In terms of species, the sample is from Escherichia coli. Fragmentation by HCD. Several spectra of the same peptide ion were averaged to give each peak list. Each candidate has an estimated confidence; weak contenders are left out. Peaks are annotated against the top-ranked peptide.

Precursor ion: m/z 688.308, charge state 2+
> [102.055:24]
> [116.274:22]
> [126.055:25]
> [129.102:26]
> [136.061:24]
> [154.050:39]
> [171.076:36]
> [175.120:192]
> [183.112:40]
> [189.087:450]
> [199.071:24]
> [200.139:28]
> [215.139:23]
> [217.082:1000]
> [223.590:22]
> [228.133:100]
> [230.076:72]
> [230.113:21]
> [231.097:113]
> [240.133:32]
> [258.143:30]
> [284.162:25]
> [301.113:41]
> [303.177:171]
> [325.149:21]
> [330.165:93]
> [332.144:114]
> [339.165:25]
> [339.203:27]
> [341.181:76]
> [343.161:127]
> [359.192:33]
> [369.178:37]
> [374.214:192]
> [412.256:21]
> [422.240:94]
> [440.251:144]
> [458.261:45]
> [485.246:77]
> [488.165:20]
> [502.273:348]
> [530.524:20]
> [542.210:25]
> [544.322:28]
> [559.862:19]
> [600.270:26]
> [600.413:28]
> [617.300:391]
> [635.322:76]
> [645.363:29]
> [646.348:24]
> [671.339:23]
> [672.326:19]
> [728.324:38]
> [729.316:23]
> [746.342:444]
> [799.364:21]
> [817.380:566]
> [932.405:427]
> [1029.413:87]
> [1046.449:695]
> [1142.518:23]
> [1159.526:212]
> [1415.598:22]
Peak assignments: 102.055 = immonium E | 175.120 = y1 | 189.087 = a2 | 199.071 = b2-18 | 200.139 = internal-LN-28 | 217.082 = b2 | 228.133 = internal-LN | 230.076 = internal-ND | 301.113 = internal-NDA | 303.177 = y2 | 330.165 = b3 | 343.161 = internal-LND | 374.214 = y3 | 485.246 = y4-17 | 502.273 = y4 | 542.210 = b5-17 | 600.270 = y5-17 | 617.300 = y5 | 728.324 = y6-18 | 729.316 = y6-17 | 746.342 = y6 | 799.364 = y7-18 | 817.380 = y7 | 932.405 = y8 | 1029.413 = y9-17 | 1046.449 = y9 | 1159.526 = y10
Best candidate: SELNDAEDQAQR (very high)
Calculated mass: 1374.6012 Da
Intensity explained: 80%
From protein: Lysine--tRNA ligase (lysS, P0A8N3)
Protein positions: 428-439
Protein's organism: Escherichia coli